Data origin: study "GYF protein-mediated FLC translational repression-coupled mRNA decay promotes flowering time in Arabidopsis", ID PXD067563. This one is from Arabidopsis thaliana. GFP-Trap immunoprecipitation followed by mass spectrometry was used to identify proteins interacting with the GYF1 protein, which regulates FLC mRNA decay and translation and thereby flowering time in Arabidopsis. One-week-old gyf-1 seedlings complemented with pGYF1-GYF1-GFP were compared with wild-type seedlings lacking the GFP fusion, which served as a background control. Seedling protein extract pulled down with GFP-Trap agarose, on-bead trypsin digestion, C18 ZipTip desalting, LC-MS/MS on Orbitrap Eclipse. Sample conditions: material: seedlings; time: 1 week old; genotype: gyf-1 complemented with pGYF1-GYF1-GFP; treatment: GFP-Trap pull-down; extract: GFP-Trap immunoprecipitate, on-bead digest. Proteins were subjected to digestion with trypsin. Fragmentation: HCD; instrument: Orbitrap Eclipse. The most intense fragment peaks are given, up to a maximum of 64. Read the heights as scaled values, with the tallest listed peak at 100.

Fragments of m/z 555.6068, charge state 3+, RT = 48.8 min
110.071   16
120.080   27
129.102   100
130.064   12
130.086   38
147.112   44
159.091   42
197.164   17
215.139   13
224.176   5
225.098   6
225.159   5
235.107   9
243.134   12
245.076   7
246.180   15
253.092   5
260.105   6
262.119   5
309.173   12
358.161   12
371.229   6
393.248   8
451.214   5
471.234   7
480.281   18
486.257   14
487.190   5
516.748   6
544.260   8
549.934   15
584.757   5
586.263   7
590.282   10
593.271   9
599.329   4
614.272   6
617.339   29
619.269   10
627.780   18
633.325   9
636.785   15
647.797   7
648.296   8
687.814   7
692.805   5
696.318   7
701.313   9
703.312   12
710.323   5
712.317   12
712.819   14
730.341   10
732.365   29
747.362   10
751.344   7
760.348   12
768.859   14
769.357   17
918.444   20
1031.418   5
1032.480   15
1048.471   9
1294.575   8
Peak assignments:
ion	m/z
y1	147.112
y2	246.180
y3	393.248
y4	480.281
y5	617.339
y5 2+	309.173
y6	732.365
y7	918.444
y8	1032.480
y8 2+	516.748
y9 2+	590.282
y10	1294.575
y10 2+	647.797
y11 2+	712.317
y12 2+	768.859
b3	371.229
b4	486.257
b5	633.325
b6	747.362
b8	1048.471
b9 2+	593.271
b10 2+	636.785
b11 2+	710.323
y1-H2O	129.102
y1-NH3	130.086
y5-H2O	599.329
y7-NH3 2+	451.214
y11-H2O 2+	703.312
y12-NH3 2+	760.348
b2-H2O	224.176
b2-NH3	225.159
b6-NH3	730.341
b9-NH3 2+	584.757
b10-H2O 2+	627.780
b11-H2O 2+	701.313
b12-NH3 2+	751.344
parent-NH3 3+	549.934
LE-CO internal	215.139
HS internal	225.098
SF internal	235.107
LE internal	243.134
ED internal	245.076
DH internal	253.092
FN internal	262.119
LED internal	358.161
HSFV internal	471.234
DHSF internal	487.190
Imm-H	110.071
Imm-F	120.080
Imm-W	159.091
y10 2+ isotope	648.296
y11 2+ isotope	712.819
y12 2+ isotope	769.357
Best hit: KLEDFNWDHSFVK - confident, 99%
Calculated mass: 1663.7995 Da | Error: -0.5 ppm | Share of listed intensity explained: 90% | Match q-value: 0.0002 | Neutral mass: 1663.799 Da | Order not shown by the fragments: none